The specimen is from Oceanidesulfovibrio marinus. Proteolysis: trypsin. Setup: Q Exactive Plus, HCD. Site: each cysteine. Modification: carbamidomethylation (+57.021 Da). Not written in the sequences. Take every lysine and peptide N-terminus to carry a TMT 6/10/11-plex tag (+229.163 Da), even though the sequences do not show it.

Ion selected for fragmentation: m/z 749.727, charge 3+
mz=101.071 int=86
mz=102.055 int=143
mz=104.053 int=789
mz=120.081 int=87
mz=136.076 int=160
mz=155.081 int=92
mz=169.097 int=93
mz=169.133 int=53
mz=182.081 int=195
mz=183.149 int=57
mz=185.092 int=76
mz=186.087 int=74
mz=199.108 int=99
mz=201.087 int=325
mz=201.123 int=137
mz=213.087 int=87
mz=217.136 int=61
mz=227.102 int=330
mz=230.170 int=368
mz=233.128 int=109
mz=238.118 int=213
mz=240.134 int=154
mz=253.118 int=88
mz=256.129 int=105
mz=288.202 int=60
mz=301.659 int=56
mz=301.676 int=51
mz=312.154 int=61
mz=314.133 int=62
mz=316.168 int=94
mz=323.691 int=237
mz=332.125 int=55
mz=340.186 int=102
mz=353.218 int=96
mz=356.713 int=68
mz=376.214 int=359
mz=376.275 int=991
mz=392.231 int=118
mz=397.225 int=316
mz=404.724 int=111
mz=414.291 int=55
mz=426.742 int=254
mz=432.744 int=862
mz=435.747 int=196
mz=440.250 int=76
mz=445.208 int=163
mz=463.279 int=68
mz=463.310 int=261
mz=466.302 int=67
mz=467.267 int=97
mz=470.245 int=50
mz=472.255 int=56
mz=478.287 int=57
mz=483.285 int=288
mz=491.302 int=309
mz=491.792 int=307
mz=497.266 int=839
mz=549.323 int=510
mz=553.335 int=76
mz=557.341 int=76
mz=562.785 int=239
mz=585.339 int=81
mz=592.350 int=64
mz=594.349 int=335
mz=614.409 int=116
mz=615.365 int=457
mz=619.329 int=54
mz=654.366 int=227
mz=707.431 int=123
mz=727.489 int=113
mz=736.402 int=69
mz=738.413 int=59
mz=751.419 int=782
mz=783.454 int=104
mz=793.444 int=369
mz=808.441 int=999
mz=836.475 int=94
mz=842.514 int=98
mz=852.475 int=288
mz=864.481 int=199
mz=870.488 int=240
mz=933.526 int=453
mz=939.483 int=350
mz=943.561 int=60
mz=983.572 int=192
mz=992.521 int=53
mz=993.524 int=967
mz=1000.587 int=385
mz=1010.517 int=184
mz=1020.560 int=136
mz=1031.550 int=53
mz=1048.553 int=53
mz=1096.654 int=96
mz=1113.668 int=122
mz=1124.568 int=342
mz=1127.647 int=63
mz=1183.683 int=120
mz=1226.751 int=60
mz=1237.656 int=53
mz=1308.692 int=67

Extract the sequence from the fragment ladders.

The precursor sits at m/z 749.727 with charge 3+, so the neutral mass is 2246.159 Da.

The y series goes from the C-terminus, and its starting value is water plus a proton (19.018):
y1 376.275: +357.257 = K(+229.16)
y2 491.302: +115.027 = D
y3 654.366: +163.064 = Y
y4 751.419: +97.053 = P
y5 808.441: +57.022 = G
y6 939.483: +131.042 = M
y7 1010.517: +71.034 = A
How far from the last y ion to MH+? 1236.65 = unidentified residues

b series, read from the N-terminus, starting from a proton (1.007):
b2 478.287: +477.280 = tentatively F + T, after taking off the terminal +229.16, order unknown
b3 549.323: +71.036 = A
b5 793.444: +244.121 = tentatively F + P, or L/I + M, order unknown
b6 864.481: +71.037 = A
b7 993.524: +129.043 = E
b8 1124.568: +131.044 = M
b9 1237.656: +113.088 = L/I
b10 1308.692: +71.036 = A

Partial sequence: <477.280>A<244.121>AEMLAMGPYDK. Read L as L or I.

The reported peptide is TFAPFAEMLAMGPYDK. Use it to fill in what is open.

- [TMT6plex]-TF: calculated 477.279, observed 477.280
- PF: calculated 244.121, observed 244.121
Peptide mass: 2246.152 Da (calculated).

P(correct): 99%
Fragment ions:
mz,ion
808.441,y5
376.275,y1
993.524,b7
104.053,immonium M
751.419,y4
549.323,b3
793.444,b5
230.170,whole tag
376.214,y4 2+
939.483,y6
1124.568,b8
491.302,y2
654.366,y3
864.481,b6
1010.517,y7
445.208,internal PFAE
136.076,immonium Y
102.055,immonium E
404.724,y5 2+
316.168,internal FAP
120.081,immonium F
1308.692,b10
478.287,b2
332.125,internal AEM
1237.656,b9
470.245,y6 2+